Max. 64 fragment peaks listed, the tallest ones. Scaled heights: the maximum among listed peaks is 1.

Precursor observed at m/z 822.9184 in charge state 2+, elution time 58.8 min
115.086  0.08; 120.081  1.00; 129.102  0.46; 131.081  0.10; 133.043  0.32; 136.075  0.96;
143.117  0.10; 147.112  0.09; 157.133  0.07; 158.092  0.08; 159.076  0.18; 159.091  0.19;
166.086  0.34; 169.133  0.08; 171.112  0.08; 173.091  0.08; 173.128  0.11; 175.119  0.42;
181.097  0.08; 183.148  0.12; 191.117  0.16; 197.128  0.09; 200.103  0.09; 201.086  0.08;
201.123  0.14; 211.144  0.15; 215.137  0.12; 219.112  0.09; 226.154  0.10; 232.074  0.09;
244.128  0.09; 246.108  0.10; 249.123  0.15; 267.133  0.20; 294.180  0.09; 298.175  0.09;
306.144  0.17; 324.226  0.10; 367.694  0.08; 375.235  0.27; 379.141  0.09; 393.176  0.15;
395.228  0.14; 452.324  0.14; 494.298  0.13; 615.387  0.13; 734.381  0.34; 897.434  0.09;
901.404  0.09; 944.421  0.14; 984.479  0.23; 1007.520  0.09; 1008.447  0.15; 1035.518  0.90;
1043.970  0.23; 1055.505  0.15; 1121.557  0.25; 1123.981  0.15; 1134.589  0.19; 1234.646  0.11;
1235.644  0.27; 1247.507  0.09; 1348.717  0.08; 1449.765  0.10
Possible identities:
#1 KPLLYYDNNLSGTF - 99%
Mods: none
Monoisotopic mass: 1643.8195 Da
Precursor mass error: +1.7 ppm
Bonds covered: 8 of 13
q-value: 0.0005
From protein: UDP-glucose 4-epimerase (PTTT1_LOCUS38702, A0A8J9SSP5)
Taxon: Phaeodactylum tricornutum
Observed mass: 1643.822 Da
Termini: one end was not made by the enzyme
Stretches of unproven order: K1-P2, Y6-N8, S11-G12
Peak labels:
115.086  0.08 [?]; 120.081  1.00 [Imm-F]; 129.102  0.46 [?]; 131.081  0.10 [?]; 133.043  0.32 [?]; 136.075  0.96 [Imm-Y];
143.117  0.10 [?]; 147.112  0.09 [?]; 157.133  0.07 [?]; 158.092  0.08 [?]; 159.076  0.18 [?]; 159.091  0.19 [?];
166.086  0.34 [y1]; 169.133  0.08 [?]; 171.112  0.08 [?]; 173.091  0.08 [?]; 173.128  0.11 [?]; 175.119  0.42 [?];
181.097  0.08 [?]; 183.148  0.12 [?]; 191.117  0.16 [?]; 197.128  0.09 [?]; 200.103  0.09 [?]; 201.086  0.08 [?];
201.123  0.14 [?]; 211.144  0.15 [?]; 215.137  0.12 [?]; 219.112  0.09 [?]; 226.154  0.10 [b2]; 232.074  0.09 [?];
244.128  0.09 [?]; 246.108  0.10 [internal SGT]; 249.123  0.15 [y2-H2O]; 267.133  0.20 [y2]; 294.180  0.09 [?]; 298.175  0.09 [?];
306.144  0.17 [y3-H2O]; 324.226  0.10 [internal PLL]; 367.694  0.08 [?]; 375.235  0.27 [?]; 379.141  0.09 [?]; 393.176  0.15 [y4-H2O];
395.228  0.14 [?]; 452.324  0.14 [b4]; 494.298  0.13 [?]; 615.387  0.13 [b5]; 734.381  0.34 [?]; 897.434  0.09 [?];
901.404  0.09 [?]; 944.421  0.14 [?]; 984.479  0.23 [?]; 1007.520  0.09 [b8]; 1008.447  0.15 [?]; 1035.518  0.90 [?];
1043.970  0.23 [?]; 1055.505  0.15 [?]; 1121.557  0.25 [b9]; 1123.981  0.15 [?]; 1134.589  0.19 [?]; 1234.646  0.11 [b10];
1235.644  0.27 [?]; 1247.507  0.09 [?]; 1348.717  0.08 [?]; 1449.765  0.10 [?]

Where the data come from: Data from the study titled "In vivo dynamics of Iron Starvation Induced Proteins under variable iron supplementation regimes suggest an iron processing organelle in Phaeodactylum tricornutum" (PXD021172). The sample derives from Phaeodactylum tricornutum. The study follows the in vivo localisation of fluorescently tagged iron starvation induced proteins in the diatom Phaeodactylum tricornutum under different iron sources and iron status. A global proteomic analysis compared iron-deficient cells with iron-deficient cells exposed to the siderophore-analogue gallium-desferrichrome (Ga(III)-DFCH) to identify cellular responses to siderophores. Sample details: material: cells. The proteins had been digested by trypsin. Spectrometer: Q Exactive Plus.